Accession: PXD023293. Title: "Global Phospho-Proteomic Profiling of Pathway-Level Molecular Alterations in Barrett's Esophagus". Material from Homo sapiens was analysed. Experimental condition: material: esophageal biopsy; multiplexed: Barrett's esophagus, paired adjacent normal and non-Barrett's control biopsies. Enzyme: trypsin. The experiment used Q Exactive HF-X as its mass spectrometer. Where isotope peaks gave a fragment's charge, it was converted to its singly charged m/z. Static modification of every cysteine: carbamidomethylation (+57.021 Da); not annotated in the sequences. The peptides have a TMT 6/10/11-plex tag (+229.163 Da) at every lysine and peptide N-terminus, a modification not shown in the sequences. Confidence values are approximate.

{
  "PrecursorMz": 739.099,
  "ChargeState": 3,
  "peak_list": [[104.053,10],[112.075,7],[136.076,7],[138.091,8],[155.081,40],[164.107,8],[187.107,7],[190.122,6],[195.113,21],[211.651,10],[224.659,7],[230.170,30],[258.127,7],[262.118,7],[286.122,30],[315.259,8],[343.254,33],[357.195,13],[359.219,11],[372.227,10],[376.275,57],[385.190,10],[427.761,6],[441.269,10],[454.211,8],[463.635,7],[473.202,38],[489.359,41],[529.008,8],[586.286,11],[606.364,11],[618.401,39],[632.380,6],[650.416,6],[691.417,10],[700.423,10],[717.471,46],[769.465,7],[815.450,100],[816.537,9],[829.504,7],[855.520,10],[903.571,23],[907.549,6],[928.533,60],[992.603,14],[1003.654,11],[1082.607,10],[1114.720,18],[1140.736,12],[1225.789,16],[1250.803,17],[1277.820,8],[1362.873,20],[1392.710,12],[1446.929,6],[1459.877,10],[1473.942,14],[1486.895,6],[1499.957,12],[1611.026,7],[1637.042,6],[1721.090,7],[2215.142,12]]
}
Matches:
* LPPYDIPGMVSVVELK (confidence 99%)
Molecular formula: C98[13C]8H173N19[15N]2O27S; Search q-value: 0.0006; Protein's organism: Homo sapiens
Fragment matches: y1 at 376.275, y2 at 489.359, y3 at 618.401, y4 at 717.471, y5 at 816.537, y6 at 903.571, b1 at 343.254, b4 at 700.423, b5 at 815.450, b6 at 928.533, b8 at 1082.607, a1 at 315.259, int(PG) at 155.081, int(VS) at 187.107, int(PP) at 195.113, int(PGM) at 286.122, int(PGMV) at 385.190, int(VVEL) at 441.269, int(PPYD) at 473.202, int(PPYDI) at 586.286, immonium M at 104.053, immonium Y at 136.076, whole tag at 230.170